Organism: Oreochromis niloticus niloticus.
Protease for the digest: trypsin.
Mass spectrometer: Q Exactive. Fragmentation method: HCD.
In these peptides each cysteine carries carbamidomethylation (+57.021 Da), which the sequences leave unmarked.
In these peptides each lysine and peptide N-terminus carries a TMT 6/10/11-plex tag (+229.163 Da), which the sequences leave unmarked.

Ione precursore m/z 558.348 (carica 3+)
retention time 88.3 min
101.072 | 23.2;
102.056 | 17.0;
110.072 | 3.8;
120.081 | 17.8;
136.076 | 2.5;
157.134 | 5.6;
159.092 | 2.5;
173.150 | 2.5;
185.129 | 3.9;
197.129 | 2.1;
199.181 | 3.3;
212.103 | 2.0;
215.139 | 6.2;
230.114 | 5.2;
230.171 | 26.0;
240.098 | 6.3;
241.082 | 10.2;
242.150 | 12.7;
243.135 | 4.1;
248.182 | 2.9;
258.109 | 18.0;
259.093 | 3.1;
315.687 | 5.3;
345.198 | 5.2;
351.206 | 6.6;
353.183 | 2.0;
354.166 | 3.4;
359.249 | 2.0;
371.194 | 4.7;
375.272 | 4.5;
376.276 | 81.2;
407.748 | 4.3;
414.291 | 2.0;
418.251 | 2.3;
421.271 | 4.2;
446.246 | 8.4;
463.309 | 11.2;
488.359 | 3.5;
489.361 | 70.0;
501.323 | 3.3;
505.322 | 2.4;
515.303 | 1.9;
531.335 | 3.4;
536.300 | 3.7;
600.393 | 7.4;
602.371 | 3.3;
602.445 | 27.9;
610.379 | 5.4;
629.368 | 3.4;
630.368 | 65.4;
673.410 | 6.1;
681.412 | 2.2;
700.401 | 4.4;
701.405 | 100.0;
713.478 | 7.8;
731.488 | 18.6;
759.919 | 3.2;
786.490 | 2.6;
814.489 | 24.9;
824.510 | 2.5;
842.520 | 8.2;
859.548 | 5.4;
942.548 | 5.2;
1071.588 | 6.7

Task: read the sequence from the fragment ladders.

With m/z 558.348 and charge 3+, the precursor has a neutral mass of 1672.022 Da.

y ions: C-terminus first, starting mass water plus a proton (19.018):
y1 376.276: +357.258 = K(+229.16)
y2 489.361: +113.085 = L/I
y3 602.445: +113.084 = L/I
y4 731.488: +129.043 = E
y5 859.548: +128.060 = Q
The last y ion falls 813.48 short of MH+, which corresponds to a gap that this step does not resolve

b series read N-terminus first; origin at a proton (1.007):
b1 345.198: +344.191 = D with the terminal +229.16
b2 446.246: +101.048 = T
b4 630.368: +184.122 = a mass that would fit A + L/I
b5 701.405: +71.037 = A
b6 814.489: +113.084 = L/I
b7 942.548: +128.059 = Q
b8 1071.588: +129.040 = E
Whole peptide (MH+, less water) minus the last b ion: 583.43 = a gap that this step does not resolve

The steps fix DT[184.122 Da]ALQELLK, where a mass stands for residues that they leave open. Each L may be isoleucine.

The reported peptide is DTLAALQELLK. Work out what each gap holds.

184.122 = LA (calculated 184.121)
Total: 1672.018 Da calculated, 1672.022 Da from the precursor.

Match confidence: high
Ion assignments: b5 = 701.405, y1 = 376.276, y2 = 489.361, b4 = 630.368, y3 = 602.445, cleaved tag = 230.171, b6 = 814.489, Q immonium = 101.072, y4 = 731.488, internal-QE = 258.109, E immonium = 102.056, internal-LQ = 242.150, b2 = 446.246, y5-NH3 = 842.520, y4-H2O = 713.478, b8 = 1071.588, internal-QE-H2O = 240.098, internal-TL = 215.139, a5 = 673.410, internal-LA-CO = 157.134, y5 = 859.548, internal-QE-CO = 230.114, b1 = 345.198, b7 = 942.548, internal-LQE = 371.194, y5-H2O++ = 421.271, internal-EL = 243.135, internal-LA = 185.129, a3 = 531.335, a4 = 602.371, a6 = 786.490, a2 = 418.251, internal-TL-H2O = 197.129, internal-LQE-H2O = 353.183, y1-NH3 = 359.249